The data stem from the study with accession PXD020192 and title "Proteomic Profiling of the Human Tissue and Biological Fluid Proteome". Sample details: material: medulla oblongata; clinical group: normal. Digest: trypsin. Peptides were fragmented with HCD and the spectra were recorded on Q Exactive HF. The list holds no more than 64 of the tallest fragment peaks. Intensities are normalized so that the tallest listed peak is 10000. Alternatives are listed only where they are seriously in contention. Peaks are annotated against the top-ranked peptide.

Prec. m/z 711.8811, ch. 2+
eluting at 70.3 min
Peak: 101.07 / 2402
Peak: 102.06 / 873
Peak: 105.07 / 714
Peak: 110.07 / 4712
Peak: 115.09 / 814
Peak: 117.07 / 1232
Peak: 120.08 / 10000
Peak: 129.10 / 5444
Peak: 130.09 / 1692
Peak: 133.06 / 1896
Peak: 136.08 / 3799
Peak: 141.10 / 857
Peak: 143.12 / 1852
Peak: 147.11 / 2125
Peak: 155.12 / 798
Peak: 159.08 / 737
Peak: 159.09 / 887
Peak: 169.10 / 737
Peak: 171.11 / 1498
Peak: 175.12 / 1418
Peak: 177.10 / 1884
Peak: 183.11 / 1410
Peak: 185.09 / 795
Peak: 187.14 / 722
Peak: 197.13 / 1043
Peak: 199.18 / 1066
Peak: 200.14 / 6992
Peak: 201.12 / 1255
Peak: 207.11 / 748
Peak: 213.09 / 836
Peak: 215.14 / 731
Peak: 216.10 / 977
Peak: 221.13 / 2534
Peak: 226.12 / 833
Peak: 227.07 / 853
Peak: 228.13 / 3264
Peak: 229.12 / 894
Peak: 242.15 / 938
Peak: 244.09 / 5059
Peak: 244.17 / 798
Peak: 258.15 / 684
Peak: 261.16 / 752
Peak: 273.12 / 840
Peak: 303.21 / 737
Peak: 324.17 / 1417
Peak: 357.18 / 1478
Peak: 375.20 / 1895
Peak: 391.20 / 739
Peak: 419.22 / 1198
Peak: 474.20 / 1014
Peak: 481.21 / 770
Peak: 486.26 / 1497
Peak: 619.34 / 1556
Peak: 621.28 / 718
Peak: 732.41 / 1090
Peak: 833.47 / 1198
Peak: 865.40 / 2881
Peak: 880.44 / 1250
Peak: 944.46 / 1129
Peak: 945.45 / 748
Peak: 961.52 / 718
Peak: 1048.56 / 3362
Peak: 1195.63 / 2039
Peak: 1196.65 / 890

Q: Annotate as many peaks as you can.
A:
Imm-Q	101.07
Imm-F	120.08
y1-H2O	129.10
y1-NH3	130.09
y1	147.11
a2	200.14
b2	228.13
y2-NH3	258.15
internal-GSQ	273.12
b3	375.20
y4	419.22
y6	619.34
y7	732.41
y8	833.47
y9	961.52
y10	1048.56
y11	1195.63

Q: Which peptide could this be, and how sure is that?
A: NLFSQTLSLGSQK
ID confidence: 99%

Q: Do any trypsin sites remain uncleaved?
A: None present.